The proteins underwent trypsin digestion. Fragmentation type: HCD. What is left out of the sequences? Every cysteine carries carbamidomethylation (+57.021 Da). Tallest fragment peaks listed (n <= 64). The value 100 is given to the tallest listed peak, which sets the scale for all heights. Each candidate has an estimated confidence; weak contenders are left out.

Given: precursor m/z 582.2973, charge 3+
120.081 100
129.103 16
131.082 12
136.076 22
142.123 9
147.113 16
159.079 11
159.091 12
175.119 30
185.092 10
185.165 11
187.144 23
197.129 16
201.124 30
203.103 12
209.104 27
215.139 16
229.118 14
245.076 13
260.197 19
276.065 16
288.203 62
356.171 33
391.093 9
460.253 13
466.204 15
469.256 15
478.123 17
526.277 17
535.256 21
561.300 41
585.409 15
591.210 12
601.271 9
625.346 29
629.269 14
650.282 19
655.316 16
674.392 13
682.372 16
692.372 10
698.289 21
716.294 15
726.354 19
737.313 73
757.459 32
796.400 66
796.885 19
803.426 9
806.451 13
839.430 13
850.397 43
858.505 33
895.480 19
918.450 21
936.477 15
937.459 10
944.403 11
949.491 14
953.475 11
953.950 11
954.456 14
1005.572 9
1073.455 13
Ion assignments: 120.08 is F immonium, 129.10 is y1-18, 147.11 is y1, 209.10 is b2, 260.20 is y2, 356.17 is b3, 391.09 is internal DCD, 469.26 is b4, 478.12 is internal SDCD, 526.28 is b5, 535.26 is y4, 625.35 is b6, 650.28 is y5, 682.37 is b7, 737.31 is y6, 850.40 is y7, 895.48 is b9
First choice: AHFIGVGNVLSDCDLK
Match confidence: 0.98
Chemical formula: C76H121N21O24S
Explained intensity: 37%
Backbone bonds with an ion: 12 of 15
Observed mass: 1743.870 Da
Residues whose order the peaks leave open: A1-H2, N8-V9, C13-D14